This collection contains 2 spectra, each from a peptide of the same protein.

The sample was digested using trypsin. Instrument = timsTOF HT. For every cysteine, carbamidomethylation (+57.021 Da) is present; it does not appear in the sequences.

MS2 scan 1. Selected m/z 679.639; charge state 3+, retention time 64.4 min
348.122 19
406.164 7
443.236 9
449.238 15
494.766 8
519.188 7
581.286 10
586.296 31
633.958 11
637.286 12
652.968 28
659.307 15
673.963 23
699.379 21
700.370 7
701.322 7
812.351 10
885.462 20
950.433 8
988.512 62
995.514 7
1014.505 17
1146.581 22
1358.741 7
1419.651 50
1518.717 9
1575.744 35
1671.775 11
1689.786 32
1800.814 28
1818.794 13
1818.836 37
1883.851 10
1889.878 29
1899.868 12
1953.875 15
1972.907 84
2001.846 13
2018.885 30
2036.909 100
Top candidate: M[Oxidation]AENGVEEFEWLHSSAGK, very strong
Fragment matches: {"2036.909": "prec", "1419.651": "y12", "1818.836": "y16", "1575.744": "y14", "1689.786": "y15", "586.296": "y6", "1889.878": "y17", "1800.814": "y16-H2O", "673.963": "prec-NH3+++", "699.379": "y7", "885.462": "y8", "348.122": "b3", "1014.505": "y9", "449.238": "y5", "637.286": "y11-NH3++", "1671.775": "y15-H2O", "581.286": "y10++", "443.236": "y8++", "1518.717": "y13", "406.164": "internal EEF", "519.188": "b5", "701.322": "y12-H2O++"}

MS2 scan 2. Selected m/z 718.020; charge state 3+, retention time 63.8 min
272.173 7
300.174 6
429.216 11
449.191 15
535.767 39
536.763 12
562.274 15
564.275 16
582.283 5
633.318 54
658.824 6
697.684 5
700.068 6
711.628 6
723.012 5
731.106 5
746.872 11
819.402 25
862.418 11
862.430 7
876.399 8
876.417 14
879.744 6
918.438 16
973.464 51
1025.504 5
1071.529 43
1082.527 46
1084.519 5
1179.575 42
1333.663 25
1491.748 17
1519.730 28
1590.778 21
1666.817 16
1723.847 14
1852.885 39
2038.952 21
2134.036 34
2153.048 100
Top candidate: LWEGPKADQGPPGWAINCR, very strong
Fragment matches: {"633.318": "y5", "973.464": "y8", "1082.527": "b10", "1179.575": "b11", "1852.885": "y17", "535.767": "y9++", "1519.730": "b14", "1333.663": "b13", "819.402": "y6", "1590.778": "b15", "2038.952": "y18", "1491.748": "a14", "564.275": "y10++", "1666.817": "y15", "918.438": "y17-NH3++", "562.274": "y4", "449.191": "y3", "876.417": "y7", "1723.847": "y16", "429.216": "b3", "862.418": "y16++", "272.173": "a2", "300.174": "b2", "658.824": "b13-NH3++", "1025.504": "b9"}

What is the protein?
Minor capsid protein (A0A6M4B9U3, Pseudomonas phage).

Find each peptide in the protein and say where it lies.
MAENGVEEFEWLHSSAGK (215-232), LWEGPKADQGPPGWAINCR (253-271).

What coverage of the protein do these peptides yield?
Coverage 13% (37/278 residues).